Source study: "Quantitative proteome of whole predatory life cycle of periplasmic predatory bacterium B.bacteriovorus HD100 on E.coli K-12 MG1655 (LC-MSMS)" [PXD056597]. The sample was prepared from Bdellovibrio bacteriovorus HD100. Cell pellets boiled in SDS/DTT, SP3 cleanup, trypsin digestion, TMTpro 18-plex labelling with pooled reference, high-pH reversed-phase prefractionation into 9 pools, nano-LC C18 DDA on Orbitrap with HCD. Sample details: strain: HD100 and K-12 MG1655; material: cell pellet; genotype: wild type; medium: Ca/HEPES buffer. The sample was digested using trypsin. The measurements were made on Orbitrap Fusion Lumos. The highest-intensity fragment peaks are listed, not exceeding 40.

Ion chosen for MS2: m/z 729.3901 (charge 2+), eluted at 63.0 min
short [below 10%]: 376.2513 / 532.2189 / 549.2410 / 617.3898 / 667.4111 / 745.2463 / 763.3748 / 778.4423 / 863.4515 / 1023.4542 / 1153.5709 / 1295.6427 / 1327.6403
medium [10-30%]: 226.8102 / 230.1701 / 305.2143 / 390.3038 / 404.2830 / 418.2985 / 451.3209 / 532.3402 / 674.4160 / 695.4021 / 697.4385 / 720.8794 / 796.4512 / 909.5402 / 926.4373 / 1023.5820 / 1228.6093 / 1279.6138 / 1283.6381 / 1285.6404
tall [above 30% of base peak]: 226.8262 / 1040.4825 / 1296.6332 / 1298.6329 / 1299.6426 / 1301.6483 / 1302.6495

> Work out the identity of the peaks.
* 549.2410 = y(4)+
* 763.3748 = y(6)+ +TI
* 926.4373 = y(7)+ +Y
* 1040.4825 = y(8)+ +N
* 418.2985 = b(1)+ +[TMTpro]-L
* 532.3402 = b(2)+ +N
* 695.4021 = b(3)+ +Y
* 796.4512 = b(4)+ +T
* 909.5402 = b(5)+ +I
* 1023.5820 = b(6)+ +N
* 532.2189 = y(4)-NH3+
* 1023.4542 = y(8)-NH3+
* 778.4423 = b(4)-H2O+
* 390.3038 = a(1)+
* 667.4111 = a(3)+
* 720.8794 = parent-NH3++
* 305.2143 = intact tag

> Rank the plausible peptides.
[TMTpro]-LNYTINMER
Estimated probability: 0.99

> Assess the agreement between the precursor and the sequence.
Calculation gives m/z 729.3907, hence an error of -0.9 ppm.

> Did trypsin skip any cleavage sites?
None present.